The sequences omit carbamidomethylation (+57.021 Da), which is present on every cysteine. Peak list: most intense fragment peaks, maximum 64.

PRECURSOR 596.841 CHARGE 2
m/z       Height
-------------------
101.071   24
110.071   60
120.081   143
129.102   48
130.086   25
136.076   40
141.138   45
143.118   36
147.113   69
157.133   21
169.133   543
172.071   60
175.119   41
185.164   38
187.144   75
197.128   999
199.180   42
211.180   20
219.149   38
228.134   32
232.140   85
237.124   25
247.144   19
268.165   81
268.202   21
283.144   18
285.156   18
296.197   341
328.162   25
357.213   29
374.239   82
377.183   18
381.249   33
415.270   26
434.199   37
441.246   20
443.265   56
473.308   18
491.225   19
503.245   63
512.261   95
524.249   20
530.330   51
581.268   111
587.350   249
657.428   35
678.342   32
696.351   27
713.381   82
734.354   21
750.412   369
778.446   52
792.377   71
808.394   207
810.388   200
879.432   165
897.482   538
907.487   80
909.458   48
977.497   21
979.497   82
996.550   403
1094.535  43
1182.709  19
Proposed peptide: [Delta:H(2)C(2)]-VAVFYGGVNIK
Assignment confidence: 0.80
Other candidates: none in contention
Precursor neutral mass: 1191.667 Da
Assignments: 197.13 b2, 169.13 a2, 897.48 y8, 996.55 y9, 750.41 y7, 296.20 b3, 587.35 y6, 120.08 F immonium, 374.24 y3, 147.11 y1, 443.27 b4, 530.33 y5, 129.10 y1-18, 136.08 Y immonium, 219.15 int. VF-28, 228.13 int. NI, 357.21 y3-17, 415.27 a4, 328.16 int. GGVN, 130.09 y1-17, 268.20 a3, 247.14 int. VF, 377.18 int. YGGV, 473.31 y4

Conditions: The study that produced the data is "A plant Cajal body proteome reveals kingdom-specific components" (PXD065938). The sample originates from Nicotiana benthamiana. Recorded for this sample: material: leaf nuclear fractions and isolated Cajal bodies; extract: fluorescence-activated sorted nuclei and particles, crosslink reversed; method: label-free, Orbitrap Exploris 480, top20 HCD; pooled peak list. Proteolytic enzyme: trypsin. Multiply charged fragments may be listed at their singly charged m/z, since the data were charge-deconvoluted.